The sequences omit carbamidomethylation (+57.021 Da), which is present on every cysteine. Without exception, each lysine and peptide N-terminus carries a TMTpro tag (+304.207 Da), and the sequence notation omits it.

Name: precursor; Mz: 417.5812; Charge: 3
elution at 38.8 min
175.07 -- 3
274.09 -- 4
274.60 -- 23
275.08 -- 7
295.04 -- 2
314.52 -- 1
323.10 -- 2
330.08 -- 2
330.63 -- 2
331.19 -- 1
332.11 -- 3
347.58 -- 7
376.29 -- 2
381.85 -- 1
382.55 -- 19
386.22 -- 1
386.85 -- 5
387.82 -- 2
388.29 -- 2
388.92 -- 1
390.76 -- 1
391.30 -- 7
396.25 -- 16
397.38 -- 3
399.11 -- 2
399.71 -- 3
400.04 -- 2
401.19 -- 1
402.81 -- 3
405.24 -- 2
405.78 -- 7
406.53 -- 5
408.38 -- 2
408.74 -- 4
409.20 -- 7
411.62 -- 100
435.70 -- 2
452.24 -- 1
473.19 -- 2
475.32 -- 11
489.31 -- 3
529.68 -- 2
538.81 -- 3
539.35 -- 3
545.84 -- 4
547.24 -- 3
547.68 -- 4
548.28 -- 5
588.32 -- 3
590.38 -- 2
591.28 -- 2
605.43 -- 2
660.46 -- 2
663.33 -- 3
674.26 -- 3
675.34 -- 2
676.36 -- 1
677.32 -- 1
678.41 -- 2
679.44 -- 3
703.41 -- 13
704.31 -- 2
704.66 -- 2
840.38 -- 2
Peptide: AVLDHHVR
Confidence in the match: 0.99
PTMs: only the fixed ones
Mass error: +0.1 ppm
Explained intensity: 51%
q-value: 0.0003
From protein: Apolipoprotein N-acyltransferase (lnt, A0A291Q270)
Organism: Streptomyces formicae
Order taken from the database: A1-V2
Matched peaks: {"y(1)": 175.07, "y(2)": 274.09, "y(4)++": 274.60, "y(5)++": 332.11, "prec-H2O+++": 411.62, "b(2)": 475.32, "b(6)++": 489.31, "b(7)++": 538.81, "y(4)": 548.28, "b(3)": 588.32, "y(5)": 663.33, "b(4)": 703.41, "b(4) M+1": 704.31}

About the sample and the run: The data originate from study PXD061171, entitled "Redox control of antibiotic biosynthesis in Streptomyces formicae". The sample was sourced from Streptomyces formicae. The protease used was trypsin. Instrument = Orbitrap Eclipse; fragmentation = CID. Fragment tolerance: 0.5 m/z.